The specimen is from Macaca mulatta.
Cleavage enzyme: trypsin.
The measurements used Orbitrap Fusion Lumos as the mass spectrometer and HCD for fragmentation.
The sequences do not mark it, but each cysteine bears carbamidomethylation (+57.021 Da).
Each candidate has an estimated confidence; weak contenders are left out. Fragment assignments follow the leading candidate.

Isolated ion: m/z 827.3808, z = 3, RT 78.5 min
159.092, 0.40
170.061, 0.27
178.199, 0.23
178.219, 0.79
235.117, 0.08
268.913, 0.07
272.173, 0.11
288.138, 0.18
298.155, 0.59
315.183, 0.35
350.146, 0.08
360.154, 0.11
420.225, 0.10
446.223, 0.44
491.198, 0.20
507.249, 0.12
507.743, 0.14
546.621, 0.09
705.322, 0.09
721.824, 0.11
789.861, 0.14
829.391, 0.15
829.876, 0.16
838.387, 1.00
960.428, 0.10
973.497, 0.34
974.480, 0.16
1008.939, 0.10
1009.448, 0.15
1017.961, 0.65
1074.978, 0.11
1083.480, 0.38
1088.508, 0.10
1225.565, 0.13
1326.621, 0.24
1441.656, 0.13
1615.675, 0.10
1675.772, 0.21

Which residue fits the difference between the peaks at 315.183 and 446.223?
It works out to 131.040, which fits methionine (M) (residue mass 131.040).

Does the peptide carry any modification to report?
No.

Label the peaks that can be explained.
420.225 y3+ +WSK | 973.497 y7+ | 1088.508 y8+ +D | 1225.565 y9+ +H | 1326.621 y10+ +T | 1441.656 y11+ +D | 789.861 y12++ +H | 1675.772 y13+ +P | 838.387 y13++ | 1017.961 y16++ +PFD | 1083.480 y17++ +M | 315.183 b2+ +WK | 446.223 b3+ +M | 829.876 y13-NH3++ | 960.428 y15-H2O++ | 1009.448 y16-NH3++ | 1074.978 y17-NH3++ | 298.155 b2-NH3+ | 235.117 internal-PH | 350.146 internal-DPH | 360.154 internal-PFD | 491.198 internal-MPFD | 159.092 Imm-W

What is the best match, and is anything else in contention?
WKMPFDPHDTHDSRFYWSK
How sure: high, 99%
Other candidates: nothing close

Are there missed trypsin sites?
2 found, after K2 and R14.